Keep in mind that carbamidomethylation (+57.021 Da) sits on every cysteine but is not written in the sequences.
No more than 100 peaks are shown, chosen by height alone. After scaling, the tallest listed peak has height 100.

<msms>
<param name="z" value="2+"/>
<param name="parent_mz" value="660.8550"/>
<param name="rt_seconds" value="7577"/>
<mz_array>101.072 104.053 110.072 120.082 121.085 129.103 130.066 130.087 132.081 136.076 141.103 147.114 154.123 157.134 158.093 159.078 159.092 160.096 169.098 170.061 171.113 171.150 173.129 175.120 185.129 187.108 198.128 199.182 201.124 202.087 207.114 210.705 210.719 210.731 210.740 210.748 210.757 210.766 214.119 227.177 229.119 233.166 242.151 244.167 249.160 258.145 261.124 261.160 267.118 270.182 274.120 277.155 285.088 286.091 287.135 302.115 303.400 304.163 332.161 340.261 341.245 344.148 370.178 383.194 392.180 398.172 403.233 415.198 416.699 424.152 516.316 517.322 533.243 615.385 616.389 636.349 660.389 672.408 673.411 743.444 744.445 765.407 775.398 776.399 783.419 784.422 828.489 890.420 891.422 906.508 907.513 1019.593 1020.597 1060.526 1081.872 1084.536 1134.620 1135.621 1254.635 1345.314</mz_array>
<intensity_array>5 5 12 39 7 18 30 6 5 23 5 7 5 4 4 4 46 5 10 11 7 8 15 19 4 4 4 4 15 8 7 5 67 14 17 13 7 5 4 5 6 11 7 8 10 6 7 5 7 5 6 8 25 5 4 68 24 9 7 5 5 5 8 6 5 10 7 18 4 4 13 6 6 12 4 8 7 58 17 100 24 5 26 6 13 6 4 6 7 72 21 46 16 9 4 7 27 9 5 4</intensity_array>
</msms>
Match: WDLYAGVLVER, very strong
Formula: C62H93N15O17
Precursor error: +6.1 ppm
Explained intensity: 51%
Organism: Drosophila melanogaster
Order not shown by the fragments: none
Ions assigned:
136.076	immonium Y
158.093	y1-NH3
159.092	immonium W
160.096	immonium W 13C
175.120	y1
201.124	int. DL-CO
229.119	int. DL
249.160	int. LY-CO
270.182	int. GVL
274.120	a2
277.155	int. LY
287.135	y2-NH3
302.115	b2
304.163	y2
392.180	int. DLY
403.233	y3
415.198	b3
516.316	y4
517.322	y4 13C
615.385	y5
616.389	y5 13C
672.408	y6
673.411	y6 13C
743.444	y7
744.445	y7 13C
906.508	y8
907.513	y8 13C
1019.593	y9
1020.597	y9 13C
1134.620	y10
1135.621	y10 13C

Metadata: The sample originates from Drosophila melanogaster. Proteins were digested with trypsin. Fragmented using HCD.